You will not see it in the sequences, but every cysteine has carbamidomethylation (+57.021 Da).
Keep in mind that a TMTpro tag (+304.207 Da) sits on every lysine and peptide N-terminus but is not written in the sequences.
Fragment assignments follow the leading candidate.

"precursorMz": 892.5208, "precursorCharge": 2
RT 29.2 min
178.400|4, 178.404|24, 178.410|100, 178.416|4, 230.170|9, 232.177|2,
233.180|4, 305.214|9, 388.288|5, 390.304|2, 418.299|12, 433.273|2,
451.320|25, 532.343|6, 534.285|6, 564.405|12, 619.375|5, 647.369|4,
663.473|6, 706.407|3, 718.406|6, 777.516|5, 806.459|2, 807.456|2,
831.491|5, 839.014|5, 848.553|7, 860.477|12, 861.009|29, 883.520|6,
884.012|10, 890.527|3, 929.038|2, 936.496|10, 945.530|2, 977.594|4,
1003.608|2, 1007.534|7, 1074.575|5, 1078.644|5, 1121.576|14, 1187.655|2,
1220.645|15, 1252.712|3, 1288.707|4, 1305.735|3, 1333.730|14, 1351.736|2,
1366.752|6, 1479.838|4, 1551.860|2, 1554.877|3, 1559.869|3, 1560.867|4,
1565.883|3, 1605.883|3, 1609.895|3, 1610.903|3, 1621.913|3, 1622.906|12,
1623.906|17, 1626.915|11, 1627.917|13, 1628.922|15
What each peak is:
451.320	y1
564.405	y2
663.473	y3
777.516	y4
848.553	y5
977.594	y6
1078.644	y7
1252.712	y9
1366.752	y10
418.299	b1
532.343	b2
619.375	b3
706.407	b4
807.456	b5
936.496	b6
1007.534	b7
1121.576	b8
1220.645	b9
1333.730	b10
390.304	a1
1305.735	a10
883.520	precursor-H2O^2
884.012	precursor-NH3^2
305.214	intact tag
Top hit: LNSSTEANVIK
Confidence: 99%
Modified residues: only the fixed ones | Formula: C65[13C]14H136N16[15N]4O25 | Intensity explained: 36% | Bond coverage: 10 of 10 | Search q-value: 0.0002 | Organism: Homo sapiens

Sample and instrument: The analysed material came from Homo sapiens. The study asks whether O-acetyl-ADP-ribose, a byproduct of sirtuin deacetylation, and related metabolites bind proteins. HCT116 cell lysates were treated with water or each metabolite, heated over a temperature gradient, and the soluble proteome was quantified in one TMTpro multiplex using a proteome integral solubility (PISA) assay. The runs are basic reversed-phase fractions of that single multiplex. Recorded for this sample: strain: HCT116; material: cell lysate; extract: soluble fraction after 48-58 °C heat gradient; multiplexed treatments: water control, O-acetyl-ADP-ribose, ADP-ribose, nicotinamide, NAD, AMP (1 mM each). Digestion: trypsin. Tandem mass spectra were obtained on Orbitrap Fusion Lumos by means of HCD fragmentation.